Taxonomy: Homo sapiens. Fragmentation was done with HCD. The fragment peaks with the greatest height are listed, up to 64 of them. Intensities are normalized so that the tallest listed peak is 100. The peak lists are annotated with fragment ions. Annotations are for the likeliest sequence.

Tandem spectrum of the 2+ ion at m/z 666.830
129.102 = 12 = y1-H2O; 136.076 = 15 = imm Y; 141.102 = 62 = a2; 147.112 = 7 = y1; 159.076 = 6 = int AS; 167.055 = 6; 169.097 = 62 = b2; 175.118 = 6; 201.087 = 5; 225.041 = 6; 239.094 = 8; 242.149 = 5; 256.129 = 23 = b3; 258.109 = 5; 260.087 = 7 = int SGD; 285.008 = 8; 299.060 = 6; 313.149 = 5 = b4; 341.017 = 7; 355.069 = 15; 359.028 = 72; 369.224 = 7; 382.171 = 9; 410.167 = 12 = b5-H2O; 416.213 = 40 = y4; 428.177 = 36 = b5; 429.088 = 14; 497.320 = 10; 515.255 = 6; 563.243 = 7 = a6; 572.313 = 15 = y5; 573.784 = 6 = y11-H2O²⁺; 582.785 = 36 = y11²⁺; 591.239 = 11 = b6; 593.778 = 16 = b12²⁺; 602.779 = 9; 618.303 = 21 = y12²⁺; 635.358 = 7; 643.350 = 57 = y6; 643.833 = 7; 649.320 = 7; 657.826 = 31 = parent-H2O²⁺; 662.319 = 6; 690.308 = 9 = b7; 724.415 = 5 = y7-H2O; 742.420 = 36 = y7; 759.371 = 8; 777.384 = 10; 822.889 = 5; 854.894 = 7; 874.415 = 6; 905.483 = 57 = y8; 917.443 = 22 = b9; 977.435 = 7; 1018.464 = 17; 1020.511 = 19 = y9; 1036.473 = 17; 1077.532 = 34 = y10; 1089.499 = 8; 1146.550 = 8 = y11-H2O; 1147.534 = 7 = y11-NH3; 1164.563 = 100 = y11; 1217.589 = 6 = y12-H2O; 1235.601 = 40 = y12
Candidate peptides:
* PASGDYVARPGDK (99%)
Matched intensity: 72%
Backbone bonds with an ion: 10 of 12
Organism: Homo sapiens
Stretches of unproven order: P10-D12